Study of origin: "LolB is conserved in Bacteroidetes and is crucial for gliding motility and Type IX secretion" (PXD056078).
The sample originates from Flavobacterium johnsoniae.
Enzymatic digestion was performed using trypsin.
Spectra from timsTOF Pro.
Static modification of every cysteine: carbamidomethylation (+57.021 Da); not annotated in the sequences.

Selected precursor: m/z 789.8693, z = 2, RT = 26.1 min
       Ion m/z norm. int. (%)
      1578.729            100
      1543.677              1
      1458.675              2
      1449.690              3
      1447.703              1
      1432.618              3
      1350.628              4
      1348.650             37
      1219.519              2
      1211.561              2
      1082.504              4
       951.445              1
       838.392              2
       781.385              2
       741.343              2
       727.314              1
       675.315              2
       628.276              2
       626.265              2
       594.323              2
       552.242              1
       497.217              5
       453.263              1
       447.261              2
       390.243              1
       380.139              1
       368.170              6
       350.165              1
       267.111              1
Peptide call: MVHEMIDEFGKDK
P(correct): 99%
PTMs: none
Monoisotopic mass: 1577.7218 Da
Mass error: +1.4 ppm
Protein's organism: Flavobacterium johnsoniae
Precursor neutral mass: 1577.724 Da
Peak assignments:
y4: 447.261
y5: 594.323
y7: 838.392
y9: 1082.504
y10: 1211.561
y12: 1447.703
b3: 368.170
b4: 497.217
b6: 741.343
b12: 1432.618
b3-H2O: 350.165
p: 1578.729